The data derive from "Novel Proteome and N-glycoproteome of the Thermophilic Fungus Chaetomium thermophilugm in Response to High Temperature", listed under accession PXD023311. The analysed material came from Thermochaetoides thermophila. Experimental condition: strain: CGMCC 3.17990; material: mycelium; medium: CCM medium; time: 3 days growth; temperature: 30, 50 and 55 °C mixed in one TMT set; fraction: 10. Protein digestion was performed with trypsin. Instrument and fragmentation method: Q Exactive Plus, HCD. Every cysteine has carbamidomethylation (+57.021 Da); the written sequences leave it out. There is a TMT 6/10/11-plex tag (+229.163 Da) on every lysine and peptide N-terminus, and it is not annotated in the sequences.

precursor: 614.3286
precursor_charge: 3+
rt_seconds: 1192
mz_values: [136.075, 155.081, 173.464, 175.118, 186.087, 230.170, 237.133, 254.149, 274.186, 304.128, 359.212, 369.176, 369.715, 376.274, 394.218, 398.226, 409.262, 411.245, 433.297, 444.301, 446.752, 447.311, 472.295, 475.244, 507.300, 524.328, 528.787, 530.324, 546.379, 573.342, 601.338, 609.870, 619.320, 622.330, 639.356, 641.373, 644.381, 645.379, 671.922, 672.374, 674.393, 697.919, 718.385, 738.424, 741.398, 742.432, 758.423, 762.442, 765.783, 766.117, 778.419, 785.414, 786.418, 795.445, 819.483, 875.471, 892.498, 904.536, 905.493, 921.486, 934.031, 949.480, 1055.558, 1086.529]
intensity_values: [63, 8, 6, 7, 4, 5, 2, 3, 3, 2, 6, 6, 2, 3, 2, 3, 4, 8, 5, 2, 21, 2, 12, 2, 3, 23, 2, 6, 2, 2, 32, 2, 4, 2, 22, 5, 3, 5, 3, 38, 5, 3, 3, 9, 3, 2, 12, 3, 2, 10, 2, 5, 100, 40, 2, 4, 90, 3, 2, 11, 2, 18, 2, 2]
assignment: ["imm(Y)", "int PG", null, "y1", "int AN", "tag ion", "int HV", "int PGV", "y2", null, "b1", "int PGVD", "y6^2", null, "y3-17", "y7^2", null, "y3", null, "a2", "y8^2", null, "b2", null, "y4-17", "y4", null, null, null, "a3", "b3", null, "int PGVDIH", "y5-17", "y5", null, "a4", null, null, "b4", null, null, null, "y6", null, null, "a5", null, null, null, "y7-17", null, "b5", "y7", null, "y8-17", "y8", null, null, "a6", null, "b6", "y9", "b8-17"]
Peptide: EIEANYPGVDIHVR
Probability correct: 0.99
Could also be: none close
Mods: only the fixed ones
Elemental formula: C79[13C]4H130N21[15N]O25
Calculated monoisotopic mass: 1839.9682 Da
Share of listed intensity explained: 86%
From protein: Uncharacterized protein (CTHT_0001660, G0RZ45)
Position in protein: 82-95
Protein's organism: Chaetomium thermophilum
Neutral mass: 1839.964 Da